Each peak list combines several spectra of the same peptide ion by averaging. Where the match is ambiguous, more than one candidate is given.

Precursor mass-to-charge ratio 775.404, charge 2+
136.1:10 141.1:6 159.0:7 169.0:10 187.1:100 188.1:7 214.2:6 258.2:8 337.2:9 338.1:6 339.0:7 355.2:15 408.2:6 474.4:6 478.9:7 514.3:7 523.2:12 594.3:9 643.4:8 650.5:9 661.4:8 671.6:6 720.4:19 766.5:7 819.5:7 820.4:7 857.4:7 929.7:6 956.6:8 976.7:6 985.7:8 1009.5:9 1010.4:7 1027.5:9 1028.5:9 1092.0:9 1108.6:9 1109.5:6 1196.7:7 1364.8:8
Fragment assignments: 187.1 [y2]; 258.2 [y3]; 355.2 [y4]; 523.2 [y6]; 594.3 [y7]; 661.4 [b7]; 857.4 [b9]; 956.6 [b10]; 1027.5 [b11]; 169.0 [y2-H2O]; 337.2 [y4-H2O]; 408.2 [y5-H2O]; 643.4 [b7-H2O]; 1009.5 [b11-H2O]; 766.5 [precursor-H2O++]; 1010.4 [b11-H2O M+1]
Leading candidate: FGQGEAAPVVAPAPAPA 90%
Modified residues: none | Monoisotopic mass: 1548.7936 Da | Matched intensity: 56% | Protein match: Outer membrane protein A (ompA, P0A910) | Residues: 191-207 | Species: Escherichia coli

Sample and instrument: Biological source: Escherichia coli. Fragmentation method: HCD. Low-resolution MS/MS; allow 0.5 m/z on fragment masses.